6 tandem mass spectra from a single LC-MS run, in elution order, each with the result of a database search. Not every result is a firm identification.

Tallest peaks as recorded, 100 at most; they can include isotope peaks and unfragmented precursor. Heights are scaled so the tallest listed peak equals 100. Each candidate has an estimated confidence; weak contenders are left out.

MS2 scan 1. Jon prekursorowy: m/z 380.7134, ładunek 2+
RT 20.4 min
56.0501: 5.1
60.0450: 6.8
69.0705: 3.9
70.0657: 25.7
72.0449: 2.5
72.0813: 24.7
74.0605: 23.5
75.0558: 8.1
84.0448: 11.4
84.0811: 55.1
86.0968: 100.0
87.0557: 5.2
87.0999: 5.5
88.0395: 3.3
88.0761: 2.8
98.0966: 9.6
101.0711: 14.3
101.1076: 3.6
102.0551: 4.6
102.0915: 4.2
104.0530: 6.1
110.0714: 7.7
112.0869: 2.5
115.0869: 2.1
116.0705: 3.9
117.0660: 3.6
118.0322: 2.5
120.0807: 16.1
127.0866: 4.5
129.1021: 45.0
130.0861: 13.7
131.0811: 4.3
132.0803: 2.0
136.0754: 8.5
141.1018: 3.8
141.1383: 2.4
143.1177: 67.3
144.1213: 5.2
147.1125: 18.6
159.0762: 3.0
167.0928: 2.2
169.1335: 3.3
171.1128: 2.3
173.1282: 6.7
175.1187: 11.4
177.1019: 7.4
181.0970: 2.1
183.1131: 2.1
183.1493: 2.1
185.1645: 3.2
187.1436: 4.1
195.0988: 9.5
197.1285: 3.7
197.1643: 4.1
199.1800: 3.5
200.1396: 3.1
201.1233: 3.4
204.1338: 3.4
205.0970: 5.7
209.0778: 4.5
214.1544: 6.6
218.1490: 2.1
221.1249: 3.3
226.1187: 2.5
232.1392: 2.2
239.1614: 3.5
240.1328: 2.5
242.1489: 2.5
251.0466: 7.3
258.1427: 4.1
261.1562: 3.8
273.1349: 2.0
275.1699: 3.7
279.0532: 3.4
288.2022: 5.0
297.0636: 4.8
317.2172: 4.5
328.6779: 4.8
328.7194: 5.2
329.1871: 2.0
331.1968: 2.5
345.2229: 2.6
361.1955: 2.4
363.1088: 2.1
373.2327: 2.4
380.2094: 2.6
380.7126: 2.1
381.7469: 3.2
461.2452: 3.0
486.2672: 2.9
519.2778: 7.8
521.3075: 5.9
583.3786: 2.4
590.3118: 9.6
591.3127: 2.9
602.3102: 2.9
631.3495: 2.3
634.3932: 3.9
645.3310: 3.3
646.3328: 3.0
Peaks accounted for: nothing assigned
Possible sequences: no confident match

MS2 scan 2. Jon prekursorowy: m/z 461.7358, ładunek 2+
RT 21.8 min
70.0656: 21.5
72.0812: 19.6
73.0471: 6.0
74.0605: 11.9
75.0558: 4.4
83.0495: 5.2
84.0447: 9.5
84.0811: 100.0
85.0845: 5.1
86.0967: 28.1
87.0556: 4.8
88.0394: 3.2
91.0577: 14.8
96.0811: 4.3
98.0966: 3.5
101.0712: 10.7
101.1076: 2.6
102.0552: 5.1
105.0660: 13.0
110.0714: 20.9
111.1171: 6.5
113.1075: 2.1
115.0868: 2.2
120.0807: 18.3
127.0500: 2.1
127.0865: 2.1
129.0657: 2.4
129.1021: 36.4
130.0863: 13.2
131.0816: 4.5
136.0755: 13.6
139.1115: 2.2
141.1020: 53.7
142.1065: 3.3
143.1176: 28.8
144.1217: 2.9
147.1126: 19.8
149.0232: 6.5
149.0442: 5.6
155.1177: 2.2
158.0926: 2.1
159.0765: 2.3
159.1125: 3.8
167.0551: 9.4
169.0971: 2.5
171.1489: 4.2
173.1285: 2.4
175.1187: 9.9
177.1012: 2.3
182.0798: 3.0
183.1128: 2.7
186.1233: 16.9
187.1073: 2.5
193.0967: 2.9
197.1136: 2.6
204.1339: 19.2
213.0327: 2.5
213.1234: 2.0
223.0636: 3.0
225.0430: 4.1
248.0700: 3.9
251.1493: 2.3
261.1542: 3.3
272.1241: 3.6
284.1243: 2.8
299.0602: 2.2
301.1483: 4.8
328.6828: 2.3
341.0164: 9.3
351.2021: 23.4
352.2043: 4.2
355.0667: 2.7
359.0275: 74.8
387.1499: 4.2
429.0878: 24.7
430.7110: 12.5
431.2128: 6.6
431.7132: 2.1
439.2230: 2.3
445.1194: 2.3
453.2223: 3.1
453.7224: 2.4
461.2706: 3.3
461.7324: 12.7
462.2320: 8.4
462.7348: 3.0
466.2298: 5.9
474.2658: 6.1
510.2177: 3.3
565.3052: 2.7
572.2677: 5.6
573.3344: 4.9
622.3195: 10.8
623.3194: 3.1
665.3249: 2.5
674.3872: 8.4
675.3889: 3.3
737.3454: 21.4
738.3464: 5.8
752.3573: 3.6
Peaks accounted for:
- 84.0811: imm(K-NH3)
- 129.1021: y1-H2O
- 351.2021: y3
- 737.3454: y7
- 147.1126: y1
- 72.0812: imm(V)
- 204.1339: y2
- 120.0807: imm(F)
- 186.1233: b1
- 130.0863: y1-NH3
- 461.7324: p²⁺
- 622.3195: y6
- 462.2320: p²⁺ M+1
- 466.2298: y4
- 738.3464: y7 M+1
- 572.2677: b5
- 85.0845: imm(K-NH3) M+1
- 301.1483: b2
- 387.1499: internal DGVD
- 352.2043: y3 M+1
- 272.1241: internal DGV
- 88.0394: imm(D)
- 453.2223: p-NH3²⁺
- 623.3194: y6 M+1
- 462.7348: p²⁺ M+2
- 284.1243: b2-NH3
- 101.1076: imm(K)
- 187.1073: y2-NH3
- 453.7224: p-NH3²⁺ M+1
Possible sequences:
* (cam)-KDGVDFGK	0.75

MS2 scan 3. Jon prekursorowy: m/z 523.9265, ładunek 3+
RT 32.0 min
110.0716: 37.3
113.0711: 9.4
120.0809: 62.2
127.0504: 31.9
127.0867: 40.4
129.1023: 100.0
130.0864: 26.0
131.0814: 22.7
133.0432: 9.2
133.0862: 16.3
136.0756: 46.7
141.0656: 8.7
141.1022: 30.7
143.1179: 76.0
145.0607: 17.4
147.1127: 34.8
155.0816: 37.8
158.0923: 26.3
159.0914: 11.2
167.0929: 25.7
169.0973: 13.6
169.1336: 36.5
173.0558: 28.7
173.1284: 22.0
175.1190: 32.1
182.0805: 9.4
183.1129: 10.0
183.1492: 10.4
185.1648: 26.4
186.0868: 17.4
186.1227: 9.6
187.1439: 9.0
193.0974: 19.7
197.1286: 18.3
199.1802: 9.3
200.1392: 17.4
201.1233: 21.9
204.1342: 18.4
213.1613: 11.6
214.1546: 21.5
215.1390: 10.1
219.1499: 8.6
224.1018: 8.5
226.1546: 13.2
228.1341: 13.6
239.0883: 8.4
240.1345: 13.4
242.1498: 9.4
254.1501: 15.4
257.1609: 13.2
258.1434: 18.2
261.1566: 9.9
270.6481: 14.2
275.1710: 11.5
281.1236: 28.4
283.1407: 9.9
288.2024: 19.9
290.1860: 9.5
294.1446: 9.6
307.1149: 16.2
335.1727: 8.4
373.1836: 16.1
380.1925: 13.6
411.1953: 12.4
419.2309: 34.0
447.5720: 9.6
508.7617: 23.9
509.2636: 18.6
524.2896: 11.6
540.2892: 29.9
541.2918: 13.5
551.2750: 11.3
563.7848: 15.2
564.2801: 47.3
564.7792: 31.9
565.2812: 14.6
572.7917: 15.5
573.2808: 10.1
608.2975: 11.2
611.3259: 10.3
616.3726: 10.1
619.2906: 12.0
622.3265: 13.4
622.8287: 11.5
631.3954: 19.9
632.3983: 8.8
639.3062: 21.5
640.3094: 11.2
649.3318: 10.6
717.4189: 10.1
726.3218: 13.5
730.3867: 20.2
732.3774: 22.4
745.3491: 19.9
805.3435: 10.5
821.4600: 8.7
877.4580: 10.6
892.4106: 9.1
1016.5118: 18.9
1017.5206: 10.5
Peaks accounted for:
- 129.1023: y1-H2O
- 120.0809: imm(F)
- 564.2801: y9-NH3²⁺
- 110.0716: imm(H)
- 147.1127: y1
- 564.7792: y9-NH3²⁺ M+1
- 173.0558: b2
- 130.0864: y1-NH3
- 508.7617: y8²⁺
- 639.3062: b12-H2O²⁺
- 1016.5118: y8
- 509.2636: y8²⁺ M+1
- 258.1434: y2-NH3
- 145.0607: a2
- 373.1836: y5²⁺
- 572.7917: y9²⁺
- 254.1501: internal GPV
- 563.7848: y9-H2O²⁺
- 565.2812: y9-NH3²⁺ M+2
- 622.3265: y10²⁺
- 257.1609: y2-H2O
- 275.1710: y2
- 622.8287: y10²⁺ M+1
- 551.2750: y4
- 1017.5206: y8 M+1
- 447.5720: y11³⁺
Possible sequences:
* GDGPVQGTIH(cam)FEQK	0.60
* GDGPVQGTIHFE(cam)QK	0.10
Localization is not certain.

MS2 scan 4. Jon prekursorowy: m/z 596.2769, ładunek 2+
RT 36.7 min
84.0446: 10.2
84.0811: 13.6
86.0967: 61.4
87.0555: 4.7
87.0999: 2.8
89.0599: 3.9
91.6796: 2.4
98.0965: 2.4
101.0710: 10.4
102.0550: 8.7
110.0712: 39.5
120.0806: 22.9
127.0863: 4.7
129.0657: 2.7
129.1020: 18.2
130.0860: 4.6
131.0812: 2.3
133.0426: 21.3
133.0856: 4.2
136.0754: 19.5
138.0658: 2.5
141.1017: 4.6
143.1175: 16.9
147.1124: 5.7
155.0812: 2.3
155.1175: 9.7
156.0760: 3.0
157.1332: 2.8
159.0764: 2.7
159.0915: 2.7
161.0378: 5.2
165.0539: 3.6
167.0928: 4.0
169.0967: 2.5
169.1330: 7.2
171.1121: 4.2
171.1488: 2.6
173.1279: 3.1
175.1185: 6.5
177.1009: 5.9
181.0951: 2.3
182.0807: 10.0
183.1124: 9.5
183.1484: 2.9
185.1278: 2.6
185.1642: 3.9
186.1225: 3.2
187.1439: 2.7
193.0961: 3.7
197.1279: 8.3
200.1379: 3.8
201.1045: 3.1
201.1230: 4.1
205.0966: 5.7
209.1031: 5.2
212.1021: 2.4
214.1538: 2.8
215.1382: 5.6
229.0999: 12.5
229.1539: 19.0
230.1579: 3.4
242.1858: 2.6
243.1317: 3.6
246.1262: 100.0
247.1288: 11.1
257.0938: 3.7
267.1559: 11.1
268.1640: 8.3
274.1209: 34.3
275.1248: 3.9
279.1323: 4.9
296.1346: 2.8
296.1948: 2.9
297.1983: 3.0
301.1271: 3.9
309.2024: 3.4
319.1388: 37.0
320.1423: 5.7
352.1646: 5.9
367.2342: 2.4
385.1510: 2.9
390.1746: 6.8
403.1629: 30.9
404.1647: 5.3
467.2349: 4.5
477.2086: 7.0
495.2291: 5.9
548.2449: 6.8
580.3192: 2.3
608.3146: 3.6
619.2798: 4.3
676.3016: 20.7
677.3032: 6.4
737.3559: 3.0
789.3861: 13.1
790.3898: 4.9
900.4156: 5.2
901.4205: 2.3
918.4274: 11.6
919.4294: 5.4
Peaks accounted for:
- 246.1262: a2
- 86.0967: imm(L/I)
- 110.0712: imm(H)
- 319.1388: y2
- 274.1209: b2
- 403.1629: b3
- 133.0426: a1
- 676.3016: y7
- 136.0754: imm(Y)
- 143.1175: internal LG-CO
- 789.3861: y8
- 918.4274: y9
- 247.1288: a2 M+1
- 101.0710: internal GA-CO
- 84.0446: imm(E-H2O)
- 182.0807: y1
- 102.0550: imm(E)
- 477.2086: y4
- 548.2449: y5
- 390.1746: y3
- 677.3032: y7 M+1
- 320.1423: y2 M+1
- 215.1382: internal LE-CO
- 919.4294: y9 M+1
- 404.1647: b3 M+1
- 209.1031: internal AH
- 900.4156: y9-H2O
- 790.3898: y8 M+1
- 619.2798: y6
- 171.1121: internal LG
- 301.1271: y2-H2O
- 275.1248: b2 M+1
- 243.1317: internal LE
- 385.1510: b3-H2O
- 296.1346: internal SAH
- 87.0999: imm(L/I) M+1
- 129.0657: internal GA
- 159.0764: internal AS
- 901.4205: y9-H2O M+1
- 131.0812: internal AS-CO
Possible sequences:
* C(cam)LELGAASAHY	0.99
Modifications: carbamidomethylation on C1
Calculated monoisotopic mass: 1190.5390 Da
Intensity explained: 64%
Order not shown by the fragments: C1-L2

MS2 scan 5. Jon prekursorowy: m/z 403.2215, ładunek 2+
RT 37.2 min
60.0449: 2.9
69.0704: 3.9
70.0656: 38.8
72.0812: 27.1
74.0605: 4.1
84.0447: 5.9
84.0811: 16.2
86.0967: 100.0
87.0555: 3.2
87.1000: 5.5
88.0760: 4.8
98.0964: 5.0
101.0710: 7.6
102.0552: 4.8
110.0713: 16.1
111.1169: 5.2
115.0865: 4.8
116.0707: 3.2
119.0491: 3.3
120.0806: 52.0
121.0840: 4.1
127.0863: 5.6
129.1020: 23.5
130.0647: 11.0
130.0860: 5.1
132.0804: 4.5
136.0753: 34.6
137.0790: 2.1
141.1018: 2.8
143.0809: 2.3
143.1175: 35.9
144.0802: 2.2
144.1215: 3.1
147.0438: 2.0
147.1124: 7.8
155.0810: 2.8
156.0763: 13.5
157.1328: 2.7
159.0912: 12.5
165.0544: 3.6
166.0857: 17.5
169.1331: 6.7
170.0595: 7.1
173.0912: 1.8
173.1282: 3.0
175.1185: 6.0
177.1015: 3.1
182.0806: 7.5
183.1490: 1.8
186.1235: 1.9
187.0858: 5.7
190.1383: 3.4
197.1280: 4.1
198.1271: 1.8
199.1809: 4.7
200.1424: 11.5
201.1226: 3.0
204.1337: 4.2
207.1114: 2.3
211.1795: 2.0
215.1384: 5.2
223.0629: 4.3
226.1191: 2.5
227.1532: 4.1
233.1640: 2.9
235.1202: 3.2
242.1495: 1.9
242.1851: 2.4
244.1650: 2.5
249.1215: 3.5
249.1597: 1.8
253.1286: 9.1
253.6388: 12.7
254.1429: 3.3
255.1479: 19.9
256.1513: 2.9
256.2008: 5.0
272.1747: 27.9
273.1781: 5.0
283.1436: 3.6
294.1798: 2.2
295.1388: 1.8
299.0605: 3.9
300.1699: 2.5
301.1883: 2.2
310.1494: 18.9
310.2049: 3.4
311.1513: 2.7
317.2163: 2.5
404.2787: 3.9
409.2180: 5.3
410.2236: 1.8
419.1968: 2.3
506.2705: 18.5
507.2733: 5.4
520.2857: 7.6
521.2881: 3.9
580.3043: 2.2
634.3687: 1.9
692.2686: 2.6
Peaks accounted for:
- 86.0967: imm(L/I)
- 70.0656: imm(P)
- 272.1747: a2
- 72.0812: imm(V)
- 310.1494: y3
- 506.2705: y5
- 110.0713: imm(H)
- 156.0763: y1
- 253.6388: y5²⁺
- 159.0912: imm(W)
- 253.1286: y2
- 87.1000: imm(L/I) M+1
- 507.2733: y5 M+1
- 409.2180: y4
- 273.1781: a2 M+1
- 254.1429: y5²⁺ M+1
- 235.1202: y2-H2O
- 311.1513: y3 M+1
- 300.1699: b2
- 410.2236: y4 M+1
Possible sequences:
* WLPVGPH	0.75

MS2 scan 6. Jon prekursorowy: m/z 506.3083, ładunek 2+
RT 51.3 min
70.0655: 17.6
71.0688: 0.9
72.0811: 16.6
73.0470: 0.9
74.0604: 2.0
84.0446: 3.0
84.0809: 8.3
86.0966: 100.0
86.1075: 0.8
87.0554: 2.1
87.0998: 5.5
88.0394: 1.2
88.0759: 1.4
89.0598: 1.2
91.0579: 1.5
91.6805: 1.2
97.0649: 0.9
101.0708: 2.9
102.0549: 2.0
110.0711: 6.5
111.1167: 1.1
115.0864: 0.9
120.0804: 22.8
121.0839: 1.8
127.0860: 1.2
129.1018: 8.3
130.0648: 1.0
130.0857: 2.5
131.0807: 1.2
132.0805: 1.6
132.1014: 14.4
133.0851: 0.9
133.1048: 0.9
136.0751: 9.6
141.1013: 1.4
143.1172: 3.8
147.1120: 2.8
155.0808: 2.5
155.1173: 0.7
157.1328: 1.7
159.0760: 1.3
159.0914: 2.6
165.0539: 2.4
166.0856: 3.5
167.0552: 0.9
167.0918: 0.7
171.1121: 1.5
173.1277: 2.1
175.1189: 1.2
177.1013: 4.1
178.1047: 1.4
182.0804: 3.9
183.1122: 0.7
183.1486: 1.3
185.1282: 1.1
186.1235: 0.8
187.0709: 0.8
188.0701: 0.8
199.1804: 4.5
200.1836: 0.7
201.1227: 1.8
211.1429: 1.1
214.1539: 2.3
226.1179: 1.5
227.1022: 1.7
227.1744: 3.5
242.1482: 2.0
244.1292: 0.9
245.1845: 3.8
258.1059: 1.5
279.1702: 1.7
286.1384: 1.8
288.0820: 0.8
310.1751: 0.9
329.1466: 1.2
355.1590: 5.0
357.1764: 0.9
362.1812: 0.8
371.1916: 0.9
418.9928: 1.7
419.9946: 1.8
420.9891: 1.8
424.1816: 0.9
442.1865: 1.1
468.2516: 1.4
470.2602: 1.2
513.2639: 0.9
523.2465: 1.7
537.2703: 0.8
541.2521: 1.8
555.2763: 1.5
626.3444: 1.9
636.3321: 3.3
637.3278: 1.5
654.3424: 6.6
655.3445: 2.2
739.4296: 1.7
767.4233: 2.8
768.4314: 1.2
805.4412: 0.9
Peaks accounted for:
- 86.0966: imm(L/I)
- 70.0655: imm(P)
- 72.0811: imm(V)
- 132.1014: y1
- 654.3424: b6
- 87.0998: imm(L/I) M+1
- 355.1590: internal PEQ
- 245.1845: y2
- 227.1744: y2-H2O
- 636.3321: b6-H2O
- 84.0446: imm(E-H2O)
- 101.0708: imm(Q)
- 767.4233: b7
- 655.3445: b6 M+1
- 102.0549: imm(E)
- 626.3444: a6
- 227.1022: internal PE
- 739.4296: a7
- 555.2763: b5
- 258.1059: internal EQ
- 183.1486: a2
- 768.4314: b7 M+1
- 211.1429: b2
- 71.0688: imm(P) M+1
- 133.1048: y1 M+1
Possible sequences:
* IPEQSVLLL	0.80

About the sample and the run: Sample details: material: liver. Proteins were proteolysed with trypsin. These are HCD spectra.